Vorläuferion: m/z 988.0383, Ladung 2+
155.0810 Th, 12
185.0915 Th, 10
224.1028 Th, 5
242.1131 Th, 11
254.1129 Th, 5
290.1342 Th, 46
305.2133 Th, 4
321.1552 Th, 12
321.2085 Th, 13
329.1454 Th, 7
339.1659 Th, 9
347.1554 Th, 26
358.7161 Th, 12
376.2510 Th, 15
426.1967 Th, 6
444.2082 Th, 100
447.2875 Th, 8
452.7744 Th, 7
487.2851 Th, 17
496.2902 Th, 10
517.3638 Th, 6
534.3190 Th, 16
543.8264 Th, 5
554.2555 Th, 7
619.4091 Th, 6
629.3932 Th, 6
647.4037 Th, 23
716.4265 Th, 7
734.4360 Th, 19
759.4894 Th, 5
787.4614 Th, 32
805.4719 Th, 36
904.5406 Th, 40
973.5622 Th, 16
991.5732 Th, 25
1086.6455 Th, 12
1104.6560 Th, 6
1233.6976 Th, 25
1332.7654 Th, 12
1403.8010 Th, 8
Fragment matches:
290.1342,y3
347.1554,y4
444.2082,y5
376.2510,b1
447.2875,b2
534.3190,b3
647.4037,b4
734.4360,b5
805.4719,b6
904.5406,b7
991.5732,b8
1104.6560,b9
1233.6976,b10
1332.7654,b11
1403.8010,b12
329.1454,y4-18
426.1967,y5-18
554.2555,y6-18
629.3932,b4-18
716.4265,b5-18
787.4614,b6-18
973.5622,b8-18
1086.6455,b9-18
619.4091,a4
155.0810,internal-PG
185.0915,internal-PS
224.1028,internal-GPS-18
242.1131,internal-GPS
339.1659,internal-PGPS
305.2133,tag ion
Sequence: [+304.2071]-AASISAVSLEVAQPGPSS (near certain)
Modified residues: a TMTpro tag on the N-terminus
Molecular formula: C79[13C]7H144N20[15N]2O30
Error: +1.3 ppm
Matched intensity: 86%
Bonds covered: 15 of 17
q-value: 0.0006
Specificity: one end was not made by the enzyme

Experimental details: Sampled organism(s): Mus musculus. Tissue pulverised in liquid nitrogen; whole-tissue lysate in Laemmli buffer or low-soluble fraction after SDS/water washes; S-Trap trypsin digestion, TMT16plex labelling, high-pH RP fractionation; nano-LC C18 on Orbitrap Fusion Lumos, positive DDA. Experimental condition: strain: C57BL/6J; genotype: wild type; mixed in run: ages 6, 15, 24 and 30 months. Cleaved with trypsin. Note that the instrument was Orbitrap Fusion Lumos.